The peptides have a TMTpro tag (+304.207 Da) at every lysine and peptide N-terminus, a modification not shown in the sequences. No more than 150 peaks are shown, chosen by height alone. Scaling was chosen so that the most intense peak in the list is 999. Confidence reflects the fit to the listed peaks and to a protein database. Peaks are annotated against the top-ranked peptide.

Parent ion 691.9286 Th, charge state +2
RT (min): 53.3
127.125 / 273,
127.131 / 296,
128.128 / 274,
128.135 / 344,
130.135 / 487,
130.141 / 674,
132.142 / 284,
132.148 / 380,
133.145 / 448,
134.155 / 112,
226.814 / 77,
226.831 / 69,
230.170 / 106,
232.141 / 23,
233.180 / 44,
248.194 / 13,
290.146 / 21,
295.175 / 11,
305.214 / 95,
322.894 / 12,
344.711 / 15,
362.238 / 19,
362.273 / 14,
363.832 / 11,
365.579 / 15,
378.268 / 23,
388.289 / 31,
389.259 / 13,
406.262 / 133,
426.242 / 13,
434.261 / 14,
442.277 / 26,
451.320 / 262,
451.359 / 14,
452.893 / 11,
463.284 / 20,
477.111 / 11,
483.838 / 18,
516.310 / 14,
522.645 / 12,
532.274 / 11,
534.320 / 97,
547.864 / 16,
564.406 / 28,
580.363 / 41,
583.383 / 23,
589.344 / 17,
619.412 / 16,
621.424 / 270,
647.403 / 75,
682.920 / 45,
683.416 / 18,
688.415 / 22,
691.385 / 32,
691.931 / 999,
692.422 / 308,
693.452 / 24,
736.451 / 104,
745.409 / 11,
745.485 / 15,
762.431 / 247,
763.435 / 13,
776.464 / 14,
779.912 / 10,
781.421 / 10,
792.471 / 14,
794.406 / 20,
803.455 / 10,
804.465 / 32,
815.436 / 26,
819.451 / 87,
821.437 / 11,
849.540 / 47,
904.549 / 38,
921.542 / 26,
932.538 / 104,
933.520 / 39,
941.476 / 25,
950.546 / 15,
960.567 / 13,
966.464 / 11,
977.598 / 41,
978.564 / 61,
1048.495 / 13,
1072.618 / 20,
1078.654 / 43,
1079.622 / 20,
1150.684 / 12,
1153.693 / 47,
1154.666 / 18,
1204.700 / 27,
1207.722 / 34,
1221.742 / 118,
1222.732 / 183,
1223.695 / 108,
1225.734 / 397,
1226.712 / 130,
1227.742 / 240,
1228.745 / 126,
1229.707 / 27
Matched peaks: y1 451.32, y2 564.41, y3 621.42, y4 736.45, y5 849.54, y6 977.60, b1 406.26, b2 534.32, b3 647.40, b4 762.43, b5 819.45, b6 932.54, y6-NH3 960.57, b2-H2O 516.31, b4-NH3 745.41, a1 378.27, a3 619.41, precursor-H2O^2+ 682.92, precursor^2+ 691.93, tag ion 305.21, reporter 127.13, reporter 127.13, reporter 128.13, reporter 128.14, reporter 130.14, reporter 130.14, reporter 132.14, reporter 132.15, reporter 133.15, reporter 134.16, precursor-H2O^2+ isotope 683.42, b4 isotope 763.44
Leading candidate: TQIDGIK
Match confidence: 0.99
Alternatives: none found
PTMs: only the fixed ones | Calculated mass: 1381.8426 Da | Precursor mass error: +0.0 ppm | Intensity explained: 67% | Backbone bonds with an ion: 6 of 6 | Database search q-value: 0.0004 | Protein: ATP-dependent RNA helicase (deaD, Q6MN50) | Residues the ladder does not order: none

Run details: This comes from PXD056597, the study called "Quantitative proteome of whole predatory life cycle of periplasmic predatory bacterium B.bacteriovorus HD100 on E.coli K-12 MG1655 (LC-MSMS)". The biological material was derived from Bdellovibrio bacteriovorus HD100. Sample conditions: strain: HD100 and K-12 MG1655; material: cell pellet; genotype: wild type; medium: Ca/HEPES buffer. Digestion enzyme: trypsin. Measurements were performed with Orbitrap Fusion Lumos as the instrument.